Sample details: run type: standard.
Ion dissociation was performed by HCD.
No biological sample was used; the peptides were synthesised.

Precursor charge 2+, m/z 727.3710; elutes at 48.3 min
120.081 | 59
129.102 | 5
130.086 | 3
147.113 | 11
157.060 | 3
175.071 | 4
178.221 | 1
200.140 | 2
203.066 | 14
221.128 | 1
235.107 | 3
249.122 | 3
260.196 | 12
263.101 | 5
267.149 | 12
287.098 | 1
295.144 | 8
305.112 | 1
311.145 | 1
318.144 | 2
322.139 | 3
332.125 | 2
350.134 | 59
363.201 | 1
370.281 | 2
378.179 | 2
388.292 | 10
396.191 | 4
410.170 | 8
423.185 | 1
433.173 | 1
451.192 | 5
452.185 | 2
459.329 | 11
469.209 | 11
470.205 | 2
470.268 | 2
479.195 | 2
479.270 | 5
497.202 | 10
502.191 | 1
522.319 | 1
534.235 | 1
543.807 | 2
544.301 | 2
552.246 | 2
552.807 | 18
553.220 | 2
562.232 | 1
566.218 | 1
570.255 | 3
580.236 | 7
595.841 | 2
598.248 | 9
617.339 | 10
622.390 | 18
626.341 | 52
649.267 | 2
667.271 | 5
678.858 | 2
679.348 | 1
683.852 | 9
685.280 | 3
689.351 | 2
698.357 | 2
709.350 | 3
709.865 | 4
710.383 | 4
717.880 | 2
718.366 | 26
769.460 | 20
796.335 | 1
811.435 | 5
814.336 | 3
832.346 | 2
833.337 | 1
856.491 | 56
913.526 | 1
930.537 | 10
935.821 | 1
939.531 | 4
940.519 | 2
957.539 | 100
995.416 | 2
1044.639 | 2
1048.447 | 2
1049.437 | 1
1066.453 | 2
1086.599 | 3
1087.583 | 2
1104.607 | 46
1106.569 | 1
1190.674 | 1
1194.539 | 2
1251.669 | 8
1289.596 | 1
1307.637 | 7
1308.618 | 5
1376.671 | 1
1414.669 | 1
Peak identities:
y1 +K 147.113
y2 +L 260.196
y3 +K 388.292
y4 +A 459.329
y5 +Y 622.390
y6 +F 769.460
y7 +S 856.491
y8 +T 957.539
y8^2 479.270
y9 +F 1104.607
y9^2 552.807
y10 +F 1251.669
y10^2 626.341
y11^2 +D 683.852
b2 +SD 203.066
b3 +F 350.134
b4 +F 497.202
b5 +T 598.248
b6 +S 685.280
b7 +F 832.346
b8 +Y 995.416
b9 +A 1066.453
b10 +K 1194.539
b11 +L 1307.637
y1-H2O 129.102
y1-NH3 130.086
y3-H2O 370.281
y8-H2O 939.531
y8-NH3 940.519
y8-H2O^2 470.268
y9-H2O 1086.599
y9-NH3 1087.583
y9-H2O^2 543.807
y10-H2O^2 617.339
b3-H2O 332.125
b4-H2O 479.195
b5-H2O 580.236
b6-H2O 667.271
b7-H2O 814.336
b9-H2O 1048.447
a2 175.071
a3 322.139
a4 469.209
a5 570.255
p-H2O^2 718.366
internal AK 200.140
internal FT-CO 221.128
internal SF 235.107
internal FT 249.122
internal DF 263.101
internal FF-CO 267.149
internal FF 295.144
internal YAK 363.201
internal FFT-H2O 378.179
internal FFT 396.191
internal DFF 410.170
Imm-F 120.081
Best match: SDFFTSFYAKLK, probability 99%
Molecular formula: C71H100N14O19
Precursor mass error: -1.0 ppm
Backbone bonds with an ion: 11 of 11
Neutral mass: 1452.727 Da
Stretches of unproven order: none